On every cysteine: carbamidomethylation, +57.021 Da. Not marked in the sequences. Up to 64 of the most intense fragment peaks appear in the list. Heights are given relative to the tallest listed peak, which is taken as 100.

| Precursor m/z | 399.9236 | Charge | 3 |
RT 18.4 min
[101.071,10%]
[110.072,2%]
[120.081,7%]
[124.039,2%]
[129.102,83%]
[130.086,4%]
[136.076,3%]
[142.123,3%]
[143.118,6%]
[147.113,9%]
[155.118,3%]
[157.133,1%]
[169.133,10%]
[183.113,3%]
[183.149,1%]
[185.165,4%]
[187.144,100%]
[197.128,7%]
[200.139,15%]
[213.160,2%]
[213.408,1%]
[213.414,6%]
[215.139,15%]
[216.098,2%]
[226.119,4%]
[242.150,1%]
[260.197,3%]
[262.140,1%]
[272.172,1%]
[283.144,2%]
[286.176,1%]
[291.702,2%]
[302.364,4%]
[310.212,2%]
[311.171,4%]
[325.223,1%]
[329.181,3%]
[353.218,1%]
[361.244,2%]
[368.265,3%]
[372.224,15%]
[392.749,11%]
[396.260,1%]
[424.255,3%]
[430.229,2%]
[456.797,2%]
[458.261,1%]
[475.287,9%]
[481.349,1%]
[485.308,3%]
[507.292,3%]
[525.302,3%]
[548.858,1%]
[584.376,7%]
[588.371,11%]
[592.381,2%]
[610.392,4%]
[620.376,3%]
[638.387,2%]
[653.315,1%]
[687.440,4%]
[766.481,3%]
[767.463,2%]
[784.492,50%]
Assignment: TLAKPVINTIK (confidence 99%)
Mods: none
Molecular formula: C55H100N14O15
Precursor error: -0.2 ppm
Intensity explained: 77%
Bonds covered: 10 of 10
Stretches of unproven order: none
Annotated peaks:
m/z 147.113: y1
m/z 260.197: y2
m/z 361.244: y3
m/z 475.287: y4
m/z 588.371: y5
m/z 687.440: y6
m/z 784.492: y7
m/z 392.749: y7++
m/z 456.797: y8++
m/z 548.858: y10++
m/z 215.139: b2
m/z 286.176: b3
m/z 610.392: b6
m/z 129.102: y1-H2O
m/z 130.086: y1-NH3
m/z 458.261: y4-NH3
m/z 766.481: y7-H2O
m/z 767.463: y7-NH3
m/z 197.128: b2-H2O
m/z 396.260: b4-H2O
m/z 592.381: b6-H2O
m/z 187.144: a2
m/z 185.165: internal VI-CO
m/z 200.139: internal AK
m/z 213.160: internal VI
m/z 216.098: internal NT
m/z 310.212: internal PVI
m/z 311.171: internal INT-H2O
m/z 325.223: internal KPV
m/z 329.181: internal INT
m/z 424.255: internal PVIN
m/z 525.302: internal PVINT
m/z 638.387: internal PVINTI

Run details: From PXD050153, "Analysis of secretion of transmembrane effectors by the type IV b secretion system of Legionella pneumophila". Material from Legionella pneumophila was analysed. Enzyme: trypsin. Instrument: Q Exactive (fragmentation by HCD).